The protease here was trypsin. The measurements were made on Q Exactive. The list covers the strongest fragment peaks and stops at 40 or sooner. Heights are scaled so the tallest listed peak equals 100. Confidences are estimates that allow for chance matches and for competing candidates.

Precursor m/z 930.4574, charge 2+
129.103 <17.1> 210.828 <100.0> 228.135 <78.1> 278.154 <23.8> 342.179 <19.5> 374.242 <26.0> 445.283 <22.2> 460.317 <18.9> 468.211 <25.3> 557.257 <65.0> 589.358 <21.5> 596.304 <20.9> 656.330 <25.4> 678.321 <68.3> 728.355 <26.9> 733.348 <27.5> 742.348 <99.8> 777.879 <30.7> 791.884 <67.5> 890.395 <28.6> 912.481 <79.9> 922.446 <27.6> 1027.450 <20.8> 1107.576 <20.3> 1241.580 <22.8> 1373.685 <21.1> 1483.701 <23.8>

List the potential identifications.
VQVC(+57.02)HEHHTINQVMK
Conf.: secure

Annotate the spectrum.
742.348: b12++; 228.135: b2; 678.321: b11++; 791.884: b13++; 890.395: b7; 733.348: b12-H2O++; 278.154: y2; 1483.701: b12; 1241.580: b10; 1373.685: y11; 1027.450: b8; 1107.576: y9; 342.179: internal NQV; 129.103: y1-H2O

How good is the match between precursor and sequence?
Theoretical m/z 930.4538; mass error +3.9 ppm.